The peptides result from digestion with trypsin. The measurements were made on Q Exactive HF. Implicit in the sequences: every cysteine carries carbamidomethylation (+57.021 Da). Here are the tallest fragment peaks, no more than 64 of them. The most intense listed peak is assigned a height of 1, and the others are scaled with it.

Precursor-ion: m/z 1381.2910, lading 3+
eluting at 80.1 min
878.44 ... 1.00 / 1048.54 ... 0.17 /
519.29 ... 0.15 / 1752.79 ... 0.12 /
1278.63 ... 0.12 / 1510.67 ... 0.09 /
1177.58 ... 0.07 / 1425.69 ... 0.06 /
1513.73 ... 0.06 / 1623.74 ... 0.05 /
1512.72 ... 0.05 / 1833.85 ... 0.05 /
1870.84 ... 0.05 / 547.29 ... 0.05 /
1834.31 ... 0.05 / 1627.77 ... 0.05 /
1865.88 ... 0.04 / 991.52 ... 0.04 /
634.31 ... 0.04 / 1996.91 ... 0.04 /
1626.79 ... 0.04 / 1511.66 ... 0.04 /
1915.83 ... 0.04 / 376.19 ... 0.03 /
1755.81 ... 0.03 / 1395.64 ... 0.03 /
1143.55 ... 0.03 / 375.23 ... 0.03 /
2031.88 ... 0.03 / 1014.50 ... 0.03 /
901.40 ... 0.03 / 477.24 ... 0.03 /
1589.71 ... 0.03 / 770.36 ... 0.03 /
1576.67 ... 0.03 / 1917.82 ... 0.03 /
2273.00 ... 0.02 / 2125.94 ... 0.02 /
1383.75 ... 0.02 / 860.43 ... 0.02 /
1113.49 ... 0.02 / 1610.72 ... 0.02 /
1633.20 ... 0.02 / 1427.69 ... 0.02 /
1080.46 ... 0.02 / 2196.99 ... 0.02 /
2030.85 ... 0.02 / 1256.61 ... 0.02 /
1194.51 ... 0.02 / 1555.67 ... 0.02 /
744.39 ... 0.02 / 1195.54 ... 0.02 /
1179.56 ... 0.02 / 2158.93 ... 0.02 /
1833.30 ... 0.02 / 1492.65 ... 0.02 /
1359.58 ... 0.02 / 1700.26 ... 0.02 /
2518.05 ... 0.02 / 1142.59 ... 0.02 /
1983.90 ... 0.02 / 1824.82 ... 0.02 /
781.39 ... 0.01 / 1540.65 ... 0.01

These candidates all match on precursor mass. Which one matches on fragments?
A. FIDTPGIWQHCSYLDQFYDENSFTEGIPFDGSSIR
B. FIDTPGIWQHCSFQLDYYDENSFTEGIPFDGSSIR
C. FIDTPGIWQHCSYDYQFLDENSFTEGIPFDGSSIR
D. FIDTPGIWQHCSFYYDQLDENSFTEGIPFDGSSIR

Result: D, FIDTPGIWQHCSFYYDQLDENSFTEGIPFDGSSIR.

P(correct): 0.99
Fragment ions:
y3: 375.23
y5: 519.29
y6: 634.31
y7: 781.39
y8: 878.44
y9: 991.52
y10: 1048.54
y11: 1177.58
y12: 1278.63
y13: 1425.69
y14: 1512.72
y15: 1626.79
y16: 1755.81
y17: 1870.84
y18: 1983.90
y21 2+: 1195.54
y31 2+: 1833.30
b3: 376.19
b4: 477.24
b7: 744.39
b13: 1589.71
b14: 1752.79
b15: 1915.83
b16: 2030.85
b17: 2158.93
y8-H2O: 860.43
y31-NH3 2+: 1824.82
y14 isotope: 1513.73